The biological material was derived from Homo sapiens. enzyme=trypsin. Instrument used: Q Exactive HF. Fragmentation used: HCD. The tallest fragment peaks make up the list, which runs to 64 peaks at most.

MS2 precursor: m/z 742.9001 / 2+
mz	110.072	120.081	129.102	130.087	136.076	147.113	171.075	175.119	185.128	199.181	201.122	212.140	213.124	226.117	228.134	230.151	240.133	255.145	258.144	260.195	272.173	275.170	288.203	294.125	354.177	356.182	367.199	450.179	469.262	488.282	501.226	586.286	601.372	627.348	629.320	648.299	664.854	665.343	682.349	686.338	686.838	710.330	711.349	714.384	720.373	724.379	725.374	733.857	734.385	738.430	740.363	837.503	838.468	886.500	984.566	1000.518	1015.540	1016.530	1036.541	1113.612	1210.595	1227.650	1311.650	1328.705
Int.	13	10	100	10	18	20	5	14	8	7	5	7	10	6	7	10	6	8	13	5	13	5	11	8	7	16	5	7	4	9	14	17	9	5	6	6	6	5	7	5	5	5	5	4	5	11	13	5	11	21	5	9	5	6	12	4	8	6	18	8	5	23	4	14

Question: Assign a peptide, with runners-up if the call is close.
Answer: [+57.0215]-VTNEFVHINNLK
Estimated probability: 90%

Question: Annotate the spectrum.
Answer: 129.102: a(1), 1227.650: y(10), 738.430: y(6), 147.113: y(1), 1328.705: y(11), 501.226: b(4), 258.144: b(2), 110.072: imm H, 984.566: y(8), 734.385: parent-NH3++, 120.081: imm F, 230.151: a(2), 130.087: y(1)-NH3, 837.503: y(7), 488.282: y(4), 601.372: y(5), 1113.612: y(9), 228.134: int(IN), 354.177: b(3)-H2O, 664.854: y(11)++, 648.299: b(5), 240.133: b(2)-H2O, 260.195: y(2), 1311.650: y(11)-NH3

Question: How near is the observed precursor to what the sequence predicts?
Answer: Referenced to the computed m/z of 742.8964, the error is +4.9 ppm.

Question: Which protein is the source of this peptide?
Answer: Serine/threonine-protein phosphatase 6 catalytic subunit (PPP6C, O00743), residues 220 to 231.